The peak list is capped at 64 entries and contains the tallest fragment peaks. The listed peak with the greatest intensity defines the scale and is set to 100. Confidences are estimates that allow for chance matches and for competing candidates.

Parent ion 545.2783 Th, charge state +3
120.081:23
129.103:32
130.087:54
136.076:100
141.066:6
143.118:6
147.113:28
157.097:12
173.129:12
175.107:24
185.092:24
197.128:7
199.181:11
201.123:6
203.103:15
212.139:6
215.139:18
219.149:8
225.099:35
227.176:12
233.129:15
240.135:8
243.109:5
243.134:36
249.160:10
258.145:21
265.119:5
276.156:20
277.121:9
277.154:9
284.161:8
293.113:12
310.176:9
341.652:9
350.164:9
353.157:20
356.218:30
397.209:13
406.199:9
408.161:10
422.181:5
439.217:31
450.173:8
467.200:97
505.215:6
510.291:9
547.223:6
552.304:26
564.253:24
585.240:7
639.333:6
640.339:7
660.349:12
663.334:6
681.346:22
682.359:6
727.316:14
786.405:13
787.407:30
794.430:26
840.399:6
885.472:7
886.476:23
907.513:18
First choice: SHQNPYIIELYEK, 99%
Modified residues: none
Formula: C75H112N18O23
Theoretical neutral mass: 1632.8148 Da
Backbone bonds with an ion: 11 of 12
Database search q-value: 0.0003
Order taken from the database: S1-H2
Labelled peaks:
120.081:23 (none)
129.103:32 (y1-H2O+)
130.087:54 (y1-NH3+)
136.076:100 (immonium Y)
141.066:6 (none)
143.118:6 (none)
147.113:28 (y1+)
157.097:12 (none)
173.129:12 (none)
175.107:24 (none)
185.092:24 (none)
197.128:7 (none)
199.181:11 (internal II-CO)
201.123:6 (none)
203.103:15 (none)
212.139:6 (none)
215.139:18 (internal IE-CO)
219.149:8 (none)
225.099:35 (b2+)
227.176:12 (internal II)
233.129:15 (none)
240.135:8 (none)
243.109:5 (internal QN)
243.134:36 (internal IE)
249.160:10 (internal YI-CO)
258.145:21 (y2-H2O+)
265.119:5 (internal YE-CO)
276.156:20 (y2+)
277.121:9 (none)
277.154:9 (internal YI)
284.161:8 (none)
293.113:12 (internal YE)
310.176:9 (none)
341.652:9 (none)
350.164:9 (none)
353.157:20 (b3+)
356.218:30 (internal IIE)
397.209:13 (none)
406.199:9 (internal ELY)
408.161:10 (none)
422.181:5 (none)
439.217:31 (y3+)
450.173:8 (b4-NH3+)
467.200:97 (b4+)
505.215:6 (none)
510.291:9 (none)
547.223:6 (b5-NH3+)
552.304:26 (y4+)
564.253:24 (b5+)
585.240:7 (none)
639.333:6 (none)
640.339:7 (none)
660.349:12 (none)
663.334:6 (y5-H2O+)
681.346:22 (y5+)
682.359:6 (none)
727.316:14 (b6+)
786.405:13 (none)
787.407:30 (none)
794.430:26 (y6+)
840.399:6 (b7+)
885.472:7 (none)
886.476:23 (none)
907.513:18 (y7+)

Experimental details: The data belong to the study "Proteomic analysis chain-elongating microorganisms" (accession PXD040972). Cell pellets lysed by bead beating in TEAB/NaDOC/B-PER, TCA precipitation, reduction, alkylation, trypsin digestion, HLB SPE; nanoLC C18 (EASY-nLC 1200) with Q Exactive Plus Orbitrap, DDA top 10, label-free quantification. Sample conditions: organism: Clostridium kluyveri-dominated enrichment culture; material: cell pellet; medium: mineral medium. The sample was digested using trypsin. How were the ions fragmented? By HCD.